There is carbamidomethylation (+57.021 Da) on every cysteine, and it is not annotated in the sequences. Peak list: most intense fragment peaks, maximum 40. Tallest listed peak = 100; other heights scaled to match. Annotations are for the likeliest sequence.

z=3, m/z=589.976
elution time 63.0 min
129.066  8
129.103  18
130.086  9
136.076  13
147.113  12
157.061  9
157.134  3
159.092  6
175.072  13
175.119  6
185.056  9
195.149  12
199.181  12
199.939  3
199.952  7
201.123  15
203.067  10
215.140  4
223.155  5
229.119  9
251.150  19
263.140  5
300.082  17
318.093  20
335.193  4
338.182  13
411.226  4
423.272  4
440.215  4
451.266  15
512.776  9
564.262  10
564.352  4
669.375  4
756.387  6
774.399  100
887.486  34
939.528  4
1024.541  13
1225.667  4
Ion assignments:
129.103,y1-H2O
130.086,y1-NH3
147.113,y1
159.092,y3-H2O^2
175.072,a2
185.056,b2-H2O
201.123,internal IS
203.067,b2
223.155,internal LH-CO
229.119,internal DI
251.150,internal LH
300.082,b3-H2O
318.093,b3
335.193,y3
338.182,internal SLH
440.215,internal PLND
451.266,internal ISLH
512.776,y9^2
564.262,y5
669.375,y12^2
756.387,y7-H2O
774.399,y7
887.486,y8
1024.541,y9
Putative peptide: N[+0.9840]SDIISLHLPLNDSTK (confidence 98%)
Mods: deamidation on N1 | Theoretical neutral mass: 1766.9050 Da | Share of listed intensity explained: 78% | Bonds covered: 9 of 15 | Protein match: 4-phosphoerythronate dehydrogenase (pdxB, A0A0B7GYK1) | Protein positions: 198-213 | Measured neutral mass: 1766.906 Da | Residues the ladder does not order: N1-S2, I5-L7, P10-L11, N12-D13, S14-T15

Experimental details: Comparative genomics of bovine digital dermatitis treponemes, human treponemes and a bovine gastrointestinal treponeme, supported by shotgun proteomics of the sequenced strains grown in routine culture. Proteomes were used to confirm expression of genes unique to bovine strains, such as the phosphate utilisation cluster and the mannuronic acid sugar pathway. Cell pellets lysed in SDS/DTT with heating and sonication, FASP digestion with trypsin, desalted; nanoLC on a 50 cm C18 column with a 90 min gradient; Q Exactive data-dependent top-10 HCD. The sample: organism: Treponema phagedenis; material: cell pellet. Proteolysis: trypsin. Tandem mass spectra were obtained on Q Exactive.